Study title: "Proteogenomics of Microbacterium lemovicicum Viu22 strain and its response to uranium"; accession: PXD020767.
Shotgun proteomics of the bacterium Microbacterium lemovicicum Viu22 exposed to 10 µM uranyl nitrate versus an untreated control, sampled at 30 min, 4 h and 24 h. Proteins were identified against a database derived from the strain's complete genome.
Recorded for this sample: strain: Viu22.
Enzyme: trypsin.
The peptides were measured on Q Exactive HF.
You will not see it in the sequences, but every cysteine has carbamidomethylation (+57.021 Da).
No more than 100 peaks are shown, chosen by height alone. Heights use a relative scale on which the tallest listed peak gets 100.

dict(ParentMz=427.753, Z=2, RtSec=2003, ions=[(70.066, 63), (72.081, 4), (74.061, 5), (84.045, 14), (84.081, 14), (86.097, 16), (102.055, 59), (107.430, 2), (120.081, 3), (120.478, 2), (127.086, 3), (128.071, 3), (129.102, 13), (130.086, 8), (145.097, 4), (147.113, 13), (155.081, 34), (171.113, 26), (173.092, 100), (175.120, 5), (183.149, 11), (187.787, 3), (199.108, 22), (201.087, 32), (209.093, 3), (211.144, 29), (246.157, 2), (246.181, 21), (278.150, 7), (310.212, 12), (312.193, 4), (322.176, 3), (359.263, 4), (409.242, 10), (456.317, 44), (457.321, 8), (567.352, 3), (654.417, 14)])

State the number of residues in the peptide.
The peptide has 8 residues.

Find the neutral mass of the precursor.
From (m/z − 1.00728) × 2 we get 853.491 Da.

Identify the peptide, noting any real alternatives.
{"AEPTPLVK": 0.99}

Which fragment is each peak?
70.066 (imm P) | 72.081 (imm V) | 74.061 (imm T) | 84.045 (imm E-H2O) | 84.081 (imm K-NH3) | 86.097 (imm L/I) | 102.055 (imm E) | 129.102 (y1-H2O) | 130.086 (y1-NH3) | 147.113 (y1) | 171.113 (internal PT-CO) | 173.092 (a2) | 183.149 (internal PL-CO) | 199.108 (internal PT) | 201.087 (b2) | 211.144 (internal PL) | 246.181 (y2) | 310.212 (internal PLV) | 312.193 (internal TPL) | 359.263 (y3) | 409.242 (internal PTPL) | 456.317 (y4) | 457.321 (y4 iso1) | 654.417 (y6)

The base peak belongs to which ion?
m/z 173.092 is assigned as a2, that is, the first 2 residues (AE), charge 1+, minus CO.

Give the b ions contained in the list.
b2.